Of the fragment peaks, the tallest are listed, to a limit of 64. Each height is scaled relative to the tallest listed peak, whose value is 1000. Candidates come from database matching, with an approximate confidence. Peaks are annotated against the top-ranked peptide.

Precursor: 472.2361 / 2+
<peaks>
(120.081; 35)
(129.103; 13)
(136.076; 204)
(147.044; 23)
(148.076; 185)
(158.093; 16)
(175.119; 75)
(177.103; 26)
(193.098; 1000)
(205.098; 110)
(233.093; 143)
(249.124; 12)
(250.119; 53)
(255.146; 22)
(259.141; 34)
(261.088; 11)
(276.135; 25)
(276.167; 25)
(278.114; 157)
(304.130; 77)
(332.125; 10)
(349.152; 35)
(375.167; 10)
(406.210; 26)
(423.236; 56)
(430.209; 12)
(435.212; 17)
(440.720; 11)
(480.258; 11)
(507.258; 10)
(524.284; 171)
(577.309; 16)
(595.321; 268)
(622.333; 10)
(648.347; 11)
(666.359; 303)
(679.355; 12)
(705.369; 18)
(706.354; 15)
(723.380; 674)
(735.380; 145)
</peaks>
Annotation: 175.119 -> y1, 276.167 -> y2, 423.236 -> y3, 524.284 -> y4, 595.321 -> y5, 666.359 -> y6, 723.380 -> y7, 278.114 -> b2, 349.152 -> b3, 158.093 -> y1-NH3, 259.141 -> y2-NH3, 406.210 -> y3-NH3, 507.258 -> y4-NH3, 577.309 -> y5-H2O, 648.347 -> y6-H2O, 705.369 -> y7-H2O, 706.354 -> y7-NH3, 193.098 -> a1, 250.119 -> a2, 249.124 -> TF internal, 120.081 -> F immonium, 136.076 -> Y immonium
Putative IDs: {"[+57.0215]-YGAATFTR": 0.75}
Observed mass: 942.458 Da

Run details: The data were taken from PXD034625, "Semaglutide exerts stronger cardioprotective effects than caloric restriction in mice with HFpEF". This one is from Mus musculus. Proteins from plasma digested with trypsin, peptides fractionated offline (Dionex Ultimate 3000), separated by Easy-nLC 1200 and measured on Orbitrap Exploris 480 or Q Exactive HF; DDA library runs, DIA for samples. Proteolysis: trypsin. The fragments were produced by HCD.